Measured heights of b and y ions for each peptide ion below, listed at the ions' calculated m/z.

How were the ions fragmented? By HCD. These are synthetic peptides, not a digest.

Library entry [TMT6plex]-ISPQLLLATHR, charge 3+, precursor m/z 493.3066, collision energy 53
156.593 1% <y2 2+>
175.119 34% <y1>
312.178 7% <y2>
343.254 52% <b1>
413.226 6% <y3>
430.286 100% <b2>
484.263 14% <y4>
527.339 3% <b3>
597.347 13% <y5>
655.398 33% <b4>
710.431 4% <y6>
768.482 3% <b5>

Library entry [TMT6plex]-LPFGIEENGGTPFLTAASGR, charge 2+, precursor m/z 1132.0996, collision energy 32
175.119 4% <y1>
232.140 3% <y2>
319.172 5% <y3>
343.254 100% <b1>
390.210 6% <y4>
440.307 4% <b2>
461.247 7% <y5>
562.294 10% <y6>
587.375 7% <b3>
644.397 8% <b4>
675.378 5% <y7>
757.481 10% <b5>
886.524 7% <b6>
919.500 22% <y9>
960.976 27% <y19 2+>
1015.566 6% <b7>
1020.547 3% <y10>
1077.569 4% <y11>
1129.609 4% <b8>
1134.590 9% <y12>
1186.631 1% <b9>
1243.652 2% <b10>
1248.633 10% <y13>
1344.700 6% <b11>
1377.676 6% <y14>
1506.718 7% <y15>
1676.824 3% <y17>
1920.945 7% <y19>

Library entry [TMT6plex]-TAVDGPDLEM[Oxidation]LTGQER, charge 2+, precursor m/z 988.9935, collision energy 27
175.119 7% <y1>
331.218 7% <b1>
402.255 14% <b2>
501.323 14% <b3>
616.350 100% <b4>
885.452 21% <b7>
1092.535 14% <y9>
1127.578 7% <b9>
1361.637 43% <y12>

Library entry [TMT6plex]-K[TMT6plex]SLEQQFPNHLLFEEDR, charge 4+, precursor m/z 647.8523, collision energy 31
175.119 38% <y1>
290.146 12% <y2>
522.826 12% <b5 2+>
556.647 88% <b10 3+>
586.856 50% <b6 2+>
594.342 50% <b11 3+>
632.037 12% <b12 3+>
660.390 62% <b7 2+>
695.299 50% <y5>
765.938 75% <b9 2+>
805.430 12% <b16 3+>
808.384 100% <y6>
834.467 12% <b10 2+>
921.468 38% <y7>

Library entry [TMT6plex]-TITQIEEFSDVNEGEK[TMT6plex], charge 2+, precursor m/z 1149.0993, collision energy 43
331.218 100% <b1>
376.276 47% <y1>
444.302 49% <b2>
505.318 10% <y2>
545.350 44% <b3>
562.340 38% <y3>
673.408 66% <b4>
691.382 15% <y4>
786.492 17% <b5>
805.425 15% <y5>
904.494 15% <y6>
915.535 18% <b6>
1019.521 6% <y7>
1044.578 11% <b7>
1106.553 6% <y8>
1191.646 4% <b8>
1253.621 3% <y9>
1393.705 5% <b10>

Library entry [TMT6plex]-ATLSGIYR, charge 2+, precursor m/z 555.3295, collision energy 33
175.119 100% <y1>
301.207 31% <b1>
338.182 7% <y2>
402.255 19% <b2>
508.288 7% <y4>
515.339 20% <b3>
595.320 14% <y5>
602.371 15% <b4>
659.393 92% <b5>
708.404 17% <y6>
772.477 99% <b6>
809.452 37% <y7>
935.540 35% <b7>

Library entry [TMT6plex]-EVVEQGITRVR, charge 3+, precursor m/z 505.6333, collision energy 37
175.119 47% <y1>
266.172 4% <y4 2+>
274.187 13% <y2>
351.224 8% <y6 2+>
359.213 42% <b1>
415.254 46% <y7 2+>
430.288 17% <y3>
458.281 100% <b2>
479.775 10% <y8 2+>
529.309 8% <y9 2+>
531.336 13% <y4>
557.350 98% <b3>
578.844 27% <y10 2+>
621.356 32% <b9 2+>
644.420 4% <y5>
670.890 13% <b10 2+>
686.392 84% <b4>
701.442 18% <y6>
814.451 12% <b5>
829.500 10% <y7>
871.472 30% <b6>
958.543 9% <y8>
984.556 5% <b7>
1057.611 6% <y9>
1085.604 5% <b8>

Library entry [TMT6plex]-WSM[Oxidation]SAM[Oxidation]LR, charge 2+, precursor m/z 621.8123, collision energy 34
175.119 100% <y1>
288.203 20% <y2>
416.250 66% <b1>
503.282 25% <b2>
506.276 18% <y4>
593.308 13% <y5>
650.317 40% <b3>
737.349 10% <b4>
808.386 19% <b5>
955.422 12% <b6>
1068.506 4% <b7>

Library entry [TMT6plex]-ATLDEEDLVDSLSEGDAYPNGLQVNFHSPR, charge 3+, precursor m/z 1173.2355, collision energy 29
175.119 10% <y1>
272.172 24% <y2>
301.207 6% <b1>
359.204 24% <y3>
402.255 4% <b2>
496.263 14% <y4>
515.339 8% <b3>
630.366 18% <b4>
643.331 7% <y5>
683.355 44% <y12 2+>
757.374 24% <y6>
759.409 11% <b5>
764.886 11% <y13 2+>
800.405 10% <y14 2+>
856.442 15% <y7>
888.451 10% <b6>
984.501 19% <y8>
994.466 6% <y18 2+>
1003.478 52% <b7>
1116.562 40% <b8>
1154.607 13% <y10>
1215.631 38% <b9>
1268.649 13% <y11>
1330.658 25% <b10>
1365.702 100% <y12>
1417.690 18% <b11>
1528.766 16% <y13>
1530.774 14% <b12>
1599.803 9% <y14>
1746.848 6% <b14>
1918.897 6% <b16>
1989.934 6% <b17>